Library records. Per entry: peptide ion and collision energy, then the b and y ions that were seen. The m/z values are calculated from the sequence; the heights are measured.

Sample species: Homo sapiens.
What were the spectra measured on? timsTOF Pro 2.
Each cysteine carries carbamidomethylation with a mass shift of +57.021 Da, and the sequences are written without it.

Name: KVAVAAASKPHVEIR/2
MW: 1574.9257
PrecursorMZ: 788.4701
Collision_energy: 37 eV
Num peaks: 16
288.20 508 y2
299.21 614 b3
398.28 491 b4
540.35 426 b6
611.39 295 b7
653.37 344 y5
698.42 377 b8
750.43 999 y6
826.51 172 b9
878.52 229 y7
965.55 573 y8
1036.59 467 y9
1107.63 90 y10
1178.66 540 y11
1277.73 410 y12
1348.77 426 y13

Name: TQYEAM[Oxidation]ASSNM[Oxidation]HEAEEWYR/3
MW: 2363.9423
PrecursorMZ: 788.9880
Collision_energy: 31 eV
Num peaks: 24
230.11 508 b2
393.18 583 b3
522.22 399 b4
593.26 58 b5
633.76 450 y9^2+
692.27 629 b12^2+
734.30 456 y11^2+
740.29 312 b6
777.82 416 y12^2+
782.35 179 y5
792.31 300 b14^2+
811.33 375 b7
813.34 318 y13^2+
853.38 271 y6
886.85 901 y14^2+
898.36 214 b8
921.35 364 b16^2+
922.37 572 y15^2+
982.43 277 y7
985.39 121 b9
986.89 704 y16^2+
1068.43 999 y17^2+
1095.92 323 b18^2+
1119.49 399 y8

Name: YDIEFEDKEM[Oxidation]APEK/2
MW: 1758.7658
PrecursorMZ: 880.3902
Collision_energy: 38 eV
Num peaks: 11
373.21 999 y3
521.22 179 b4
668.29 273 b5
720.32 316 y6
848.42 444 y7
912.36 393 b7
963.45 316 y8
1040.46 359 b8
1092.49 290 y9
1239.56 487 y10
1316.54 546 b10

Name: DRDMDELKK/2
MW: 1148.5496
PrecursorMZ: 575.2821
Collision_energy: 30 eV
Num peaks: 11
275.21 371 y2
387.16 302 b3
388.29 280 y3
517.33 417 y4
518.20 211 b4
633.23 490 b5
762.27 481 b6
763.40 275 y6
875.36 999 b7
878.43 60 y7
1003.45 243 b8

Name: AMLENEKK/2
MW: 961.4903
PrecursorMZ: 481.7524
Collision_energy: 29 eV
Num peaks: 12
203.08 26 b2
275.21 48 y2
316.17 42 b3
404.25 52 y3
445.21 33 b4
518.29 186 y4
559.25 4 b5
647.34 356 y5
688.30 27 b6
760.42 999 y6
816.39 20 b7
891.46 61 y7

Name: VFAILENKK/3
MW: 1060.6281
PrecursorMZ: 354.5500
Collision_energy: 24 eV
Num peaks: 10
247.14 546 b2
275.21 476 y2
316.19 407 y5^2+
318.18 407 b3
372.73 945 y6^2+
389.25 392 y3
518.29 860 y4
631.38 822 y5
744.46 999 y6
815.50 515 y7

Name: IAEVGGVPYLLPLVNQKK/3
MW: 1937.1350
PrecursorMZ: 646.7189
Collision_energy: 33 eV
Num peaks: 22
314.17 474 b3
403.27 491 y3
413.76 432 y7^2+
470.26 229 b5
470.30 737 y8^2+
517.31 220 y4
527.28 271 b6
616.38 406 y5
626.35 559 b7
656.90 711 y11^2+
706.44 364 y12^2+
723.40 415 b8
729.46 220 y6
763.46 423 y14^2+
812.99 525 y15^2+
826.51 999 y7
877.51 245 y16^2+
886.47 449 b9
913.03 770 y17^2+
939.60 999 y8
999.55 347 b10
1312.80 559 y11

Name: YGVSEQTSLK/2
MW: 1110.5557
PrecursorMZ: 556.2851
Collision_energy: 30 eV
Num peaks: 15
221.09 630 b2
260.20 401 y2
320.16 369 b3
347.23 458 y3
407.19 318 b4
448.28 414 y4
536.24 356 b5
576.34 146 y5
664.29 382 b6
705.38 573 y6
765.34 197 b7
792.41 999 y7
891.48 643 y8
948.50 903 y9
965.46 127 b9

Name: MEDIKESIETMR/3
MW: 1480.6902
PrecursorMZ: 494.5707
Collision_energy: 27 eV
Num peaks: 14
376.12 368 b3
407.21 423 y3
433.21 460 y7^2+
489.20 270 b4
536.25 564 y4
553.80 349 y9^2+
611.31 441 y10^2+
649.33 178 y5
675.83 662 y11^2+
736.37 650 y6
833.37 313 b7
865.41 999 y7
993.50 588 y8
1106.59 245 y9

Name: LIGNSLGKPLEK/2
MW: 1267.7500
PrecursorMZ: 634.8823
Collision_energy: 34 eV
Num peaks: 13
389.24 613 y3
398.24 746 b4
485.27 879 b5
486.29 839 y4
671.41 320 y6
783.47 133 b8
784.49 733 y7
871.52 799 y8
985.57 999 y9
993.61 599 b10
1042.59 453 y10
1122.65 666 b11
1155.67 786 y11